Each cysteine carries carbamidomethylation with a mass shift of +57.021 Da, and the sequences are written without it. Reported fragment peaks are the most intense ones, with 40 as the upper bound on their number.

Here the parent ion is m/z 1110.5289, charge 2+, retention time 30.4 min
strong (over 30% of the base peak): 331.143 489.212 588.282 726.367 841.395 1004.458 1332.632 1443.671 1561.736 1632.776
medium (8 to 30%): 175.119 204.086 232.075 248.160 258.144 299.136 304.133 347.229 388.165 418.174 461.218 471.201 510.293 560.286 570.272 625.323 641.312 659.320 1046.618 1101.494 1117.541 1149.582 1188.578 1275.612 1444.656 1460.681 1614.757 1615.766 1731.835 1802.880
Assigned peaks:
248.16,y2
347.23,y3
510.29,y4
625.32,y5
726.37,y6
841.40,y7
1004.46,y8
1117.54,y9
1188.58,y10
1275.61,y11
1332.63,y12
1460.68,y13
1561.74,y14
1632.78,y15
1731.84,y16
1802.88,y17
258.14,b3
418.17,b4
489.21,b5
588.28,b6
659.32,b7
1443.67,y13-17
1614.76,y15-18
471.20,b5-18
570.27,b6-18
641.31,b7-18
461.22,a5
560.29,a6
232.08,int CA
331.14,int VCA
388.17,int GVCA
1615.77,y15-18 iso1
Peptide: TGVCAVATQGSALYDTDYVTK, 0.99
Elemental formula: C95H150N24O35S; Precursor error: +0.7 ppm; Measured neutral mass: 2219.043 Da; Order not shown by the fragments: T1-V3, T20-K21

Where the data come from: Origin (species): Pocillopora acuta. Protease used: trypsin. The peptide ions were fragmented by HCD; the mass spectrometer was Q Exactive HF.